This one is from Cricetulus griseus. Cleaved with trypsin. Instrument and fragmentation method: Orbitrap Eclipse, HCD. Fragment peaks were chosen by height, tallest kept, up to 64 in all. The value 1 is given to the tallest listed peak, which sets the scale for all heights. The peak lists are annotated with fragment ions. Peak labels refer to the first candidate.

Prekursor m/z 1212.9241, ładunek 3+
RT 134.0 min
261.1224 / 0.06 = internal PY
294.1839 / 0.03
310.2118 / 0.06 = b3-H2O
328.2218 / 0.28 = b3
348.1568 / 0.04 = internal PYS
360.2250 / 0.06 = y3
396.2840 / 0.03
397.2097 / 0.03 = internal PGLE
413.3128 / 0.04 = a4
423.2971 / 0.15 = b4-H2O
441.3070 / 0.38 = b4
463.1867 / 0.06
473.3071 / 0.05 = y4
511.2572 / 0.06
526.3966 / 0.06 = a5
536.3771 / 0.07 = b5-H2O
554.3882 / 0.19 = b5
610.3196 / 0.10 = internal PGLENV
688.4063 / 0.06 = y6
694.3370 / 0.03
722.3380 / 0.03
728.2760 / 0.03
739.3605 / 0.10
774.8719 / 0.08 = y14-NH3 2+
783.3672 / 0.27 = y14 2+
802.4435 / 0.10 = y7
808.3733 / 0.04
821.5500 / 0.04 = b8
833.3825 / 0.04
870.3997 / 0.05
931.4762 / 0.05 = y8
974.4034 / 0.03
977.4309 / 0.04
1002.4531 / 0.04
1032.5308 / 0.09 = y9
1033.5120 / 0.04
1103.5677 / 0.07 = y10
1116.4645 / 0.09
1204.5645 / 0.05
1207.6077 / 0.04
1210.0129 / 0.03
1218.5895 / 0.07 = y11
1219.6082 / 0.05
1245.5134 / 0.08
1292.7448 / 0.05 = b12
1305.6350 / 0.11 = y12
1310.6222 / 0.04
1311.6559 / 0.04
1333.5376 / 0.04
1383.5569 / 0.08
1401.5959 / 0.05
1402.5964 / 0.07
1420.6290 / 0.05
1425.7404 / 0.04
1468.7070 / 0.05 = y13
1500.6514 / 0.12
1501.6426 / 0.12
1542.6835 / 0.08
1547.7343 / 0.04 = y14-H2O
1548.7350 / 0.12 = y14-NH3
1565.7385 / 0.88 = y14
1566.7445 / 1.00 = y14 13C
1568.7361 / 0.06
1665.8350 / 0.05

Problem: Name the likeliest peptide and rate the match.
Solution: TLLLLPGLENVEMMDESSVPYSDATENSQLNVK
Assignment confidence: secure, 99%

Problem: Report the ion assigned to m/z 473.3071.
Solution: It is y4 at m/z 473.3071: the last 4 residues (LNVK), charge 1+.

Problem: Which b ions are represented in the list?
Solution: b3, b4, b5, b8 and b12.

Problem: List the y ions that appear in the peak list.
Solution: y3, y4, y6, y7, y8, y9, y10, y11, y12, y13 and y14.

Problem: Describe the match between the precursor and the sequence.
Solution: theoretical_mz=1212.9268; error=-2.2 ppm.